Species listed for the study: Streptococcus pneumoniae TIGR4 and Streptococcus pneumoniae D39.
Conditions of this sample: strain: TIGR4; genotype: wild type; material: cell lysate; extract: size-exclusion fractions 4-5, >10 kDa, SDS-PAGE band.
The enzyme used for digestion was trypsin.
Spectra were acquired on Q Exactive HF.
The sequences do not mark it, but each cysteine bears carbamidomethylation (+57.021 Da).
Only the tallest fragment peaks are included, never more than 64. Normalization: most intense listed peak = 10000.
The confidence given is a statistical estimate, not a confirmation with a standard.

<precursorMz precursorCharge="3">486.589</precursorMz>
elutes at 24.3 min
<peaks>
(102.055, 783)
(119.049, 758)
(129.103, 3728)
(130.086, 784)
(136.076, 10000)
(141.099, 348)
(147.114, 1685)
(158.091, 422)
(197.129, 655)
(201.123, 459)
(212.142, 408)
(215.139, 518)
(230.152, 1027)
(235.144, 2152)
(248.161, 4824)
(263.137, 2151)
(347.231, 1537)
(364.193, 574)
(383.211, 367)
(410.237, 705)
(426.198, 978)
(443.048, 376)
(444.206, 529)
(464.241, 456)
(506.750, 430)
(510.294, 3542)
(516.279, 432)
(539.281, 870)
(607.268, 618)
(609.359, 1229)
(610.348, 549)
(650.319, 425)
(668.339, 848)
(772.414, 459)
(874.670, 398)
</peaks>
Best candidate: EIKGEEYVYVTK - secure, 99%
PTMs: none
Chemical formula: C67H104N14O22
Bond coverage: 6 of 11
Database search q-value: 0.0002
Protein match: Glycine--tRNA ligase beta subunit (glyS, Q04JM8)
Location: 108-119
Order taken from the database: E1-E6
Ions assigned: 102.055 -> a1, 129.103 -> y1-H2O, 130.086 -> y1-NH3, 136.076 -> imm Y, 147.114 -> y1, 201.123 -> internal VT, 215.139 -> a2, 230.152 -> y2-H2O, 235.144 -> internal YV-CO, 248.161 -> y2, 263.137 -> internal YV, 347.231 -> y3, 410.237 -> b4-H2O, 506.750 -> y8-H2O^2+, 510.294 -> y4, 539.281 -> b5-H2O, 609.359 -> y5, 772.414 -> y6